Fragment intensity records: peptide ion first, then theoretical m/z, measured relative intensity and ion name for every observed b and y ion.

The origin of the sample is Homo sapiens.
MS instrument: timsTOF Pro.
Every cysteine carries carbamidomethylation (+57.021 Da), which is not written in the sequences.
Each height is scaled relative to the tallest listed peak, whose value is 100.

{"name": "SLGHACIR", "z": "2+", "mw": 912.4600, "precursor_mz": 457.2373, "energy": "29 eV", "Mz": [826.435, 713.351, 656.330, 626.271, 519.271, 466.241, 448.234, 395.204], "intensity": [16, 100, 24, 30, 77, 29, 16, 17], "ion": ["y7", "y6", "y5", "b6", "y4", "b5", "y3", "b4"]}

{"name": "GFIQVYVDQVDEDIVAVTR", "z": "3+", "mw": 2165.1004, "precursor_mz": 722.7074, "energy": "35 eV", "Mz": [1116.589, 1050.526, 1017.521, 922.467, 902.494, 807.440, 773.452, 708.372, 658.425, 622.828, 545.341, 545.308, 446.272, 446.240], "intensity": [25, 27, 76, 34, 51, 41, 84, 44, 73, 100, 26, 58, 66, 32], "ion": ["y10", "b9", "y9", "b8", "y8", "b7", "y7", "b6", "y6", "y11^2+", "y5", "b5", "y4", "b4"]}

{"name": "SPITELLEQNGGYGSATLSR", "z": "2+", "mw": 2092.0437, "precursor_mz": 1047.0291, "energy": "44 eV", "Mz": [1546.738, 1210.581, 968.480, 911.458, 883.477, 854.437, 754.435, 691.373, 641.350, 547.320, 399.224, 375.235, 262.151], "intensity": [15, 40, 100, 69, 65, 78, 85, 42, 60, 57, 59, 42, 50], "ion": ["b15", "y12", "y10", "y9", "b8", "y8", "b7", "y7", "b6", "y5", "b4", "y3", "y2"]}

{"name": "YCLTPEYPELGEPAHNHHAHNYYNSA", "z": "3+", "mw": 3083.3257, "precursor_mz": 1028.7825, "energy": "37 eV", "Mz": [1397.609, 1381.123, 1324.581, 1274.057, 1266.571, 1079.478, 1024.444, 927.392, 816.856, 764.328, 538.233, 437.185, 324.101], "intensity": [45, 27, 63, 43, 40, 41, 76, 37, 70, 60, 69, 36, 100], "ion": ["b23^2+", "y24^2+", "y23^2+", "y22^2+", "b10", "y19^2+", "b8", "b7", "y14^2+", "b6", "b4", "b3", "b2"]}

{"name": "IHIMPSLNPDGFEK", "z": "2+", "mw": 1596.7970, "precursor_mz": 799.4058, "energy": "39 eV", "Mz": [1347.661, 1234.577, 1103.537, 919.452, 906.487, 692.325, 495.275, 364.234, 251.150], "intensity": [60, 40, 57, 100, 64, 28, 53, 74, 73], "ion": ["y12", "y11", "y10", "y8", "b8", "y6", "b4", "b3", "b2"]}

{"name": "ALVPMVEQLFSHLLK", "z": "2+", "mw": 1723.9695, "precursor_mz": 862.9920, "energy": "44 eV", "Mz": [1441.787, 1344.734, 1213.694, 1114.625, 985.583, 868.460, 857.524, 744.440, 740.401, 611.359, 597.372, 512.290, 510.340], "intensity": [22, 23, 58, 60, 52, 100, 97, 58, 27, 42, 90, 68, 53], "ion": ["y12", "y11", "y10", "y9", "y8", "b8", "y7", "y6", "b7", "b6", "y5", "b5", "y4"]}

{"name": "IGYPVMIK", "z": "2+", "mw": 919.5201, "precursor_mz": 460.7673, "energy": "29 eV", "Mz": [807.443, 750.422, 661.338, 587.359, 490.306, 391.237], "intensity": [36, 100, 47, 49, 53, 47], "ion": ["y7", "y6", "b6", "y5", "y4", "y3"]}

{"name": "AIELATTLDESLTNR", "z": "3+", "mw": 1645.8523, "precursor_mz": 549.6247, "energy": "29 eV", "Mz": [1220.612, 1048.527, 834.395, 788.415, 719.368, 590.326, 503.294, 498.292, 390.210, 314.171, 289.162], "intensity": [41, 50, 51, 8, 55, 100, 51, 75, 93, 89, 71], "ion": ["y11", "y9", "y7", "y14^2+", "y6", "y5", "y4", "b5", "y3", "b3", "y2"]}

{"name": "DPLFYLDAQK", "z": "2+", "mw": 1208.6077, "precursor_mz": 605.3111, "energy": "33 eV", "Mz": [884.451, 864.414, 737.383, 574.320, 461.235, 346.208, 326.171], "intensity": [100, 20, 49, 84, 45, 49, 28], "ion": ["y7", "b7", "y6", "y5", "y4", "y3", "b3"]}

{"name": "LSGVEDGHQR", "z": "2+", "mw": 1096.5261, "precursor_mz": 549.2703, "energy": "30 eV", "Mz": [984.449, 897.417, 741.327, 612.285, 497.258, 486.256, 357.213], "intensity": [6, 76, 84, 100, 63, 58, 59], "ion": ["y9", "y8", "y6", "y5", "y4", "b5", "b4"]}

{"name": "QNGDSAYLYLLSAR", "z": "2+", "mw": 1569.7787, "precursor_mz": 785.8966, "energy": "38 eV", "Mz": [1156.636, 1069.604, 998.567, 835.504, 722.420, 559.356, 446.272, 333.188], "intensity": [59, 58, 100, 57, 42, 68, 60, 70], "ion": ["y10", "y9", "y8", "y7", "y6", "y5", "y4", "y3"]}

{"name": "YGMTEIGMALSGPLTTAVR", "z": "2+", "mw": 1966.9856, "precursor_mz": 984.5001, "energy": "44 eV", "Mz": [1515.820, 1386.777, 1273.693, 1216.672, 1154.522, 1085.631, 1067.490, 1014.594, 954.406, 901.510, 883.369, 814.478, 757.457, 752.328, 695.307, 582.223, 547.320, 453.180, 446.272, 345.224, 274.187], "intensity": [82, 82, 82, 48, 24, 72, 69, 60, 60, 39, 39, 66, 39, 42, 69, 55, 78, 88, 100, 71, 57], "ion": ["y15", "y14", "y13", "y12", "b11", "y11", "b10", "y10", "b9", "y9", "b8", "y8", "y7", "b7", "b6", "b5", "y5", "b4", "y4", "y3", "y2"]}

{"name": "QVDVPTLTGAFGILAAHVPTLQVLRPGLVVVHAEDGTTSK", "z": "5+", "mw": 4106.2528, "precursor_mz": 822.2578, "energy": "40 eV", "Mz": [1404.790, 1348.268, 1348.248, 1312.730, 1299.694, 1277.211, 1242.632, 1208.682, 1159.147, 1143.564, 1115.615, 1110.621, 1060.097, 1044.496, 1003.555, 982.520, 945.427, 944.520, 939.526, 911.483, 895.994, 889.992, 846.459, 808.368, 755.399, 737.331, 640.330, 608.289, 572.286, 522.751, 493.262, 473.217, 442.230, 436.240, 343.161, 335.193, 228.134], "intensity": [13, 29, 30, 6, 18, 14, 13, 32, 100, 11, 28, 19, 27, 16, 24, 14, 69, 26, 23, 11, 35, 22, 25, 39, 15, 15, 26, 72, 20, 20, 25, 36, 42, 22, 31, 31, 24], "ion": ["y27^2+", "b26^2+", "y26^2+", "y25^2+", "b13", "y24^2+", "y12", "y23^2+", "y22^2+", "y11", "b22^2+", "y21^2+", "y20^2+", "y10", "y19^2+", "b10", "y9", "b19^2+", "y18^2+", "b9", "b18^2+", "y17^2+", "b17^2+", "y8", "y15^2+", "y7", "b6", "y6", "y11^2+", "y10^2+", "y5", "y9^2+", "b4", "y4", "b3", "y3", "b2"]}

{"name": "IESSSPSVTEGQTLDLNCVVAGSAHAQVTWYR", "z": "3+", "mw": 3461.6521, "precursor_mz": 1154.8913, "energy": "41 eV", "Mz": [1480.222, 1338.645, 1275.623, 1202.554, 1131.569, 1131.060, 1080.536, 1074.495, 1017.474, 923.473, 888.431, 787.383, 723.368, 673.834, 625.309, 601.283, 504.230], "intensity": [89, 60, 42, 8, 68, 74, 55, 100, 42, 36, 57, 68, 55, 78, 31, 50, 50], "ion": ["y27^2+", "y24^2+", "y11", "b12", "y9", "y20^2+", "y19^2+", "b11", "b10", "y7", "b9", "b8", "y13^2+", "y12^2+", "y4", "b6", "b5"]}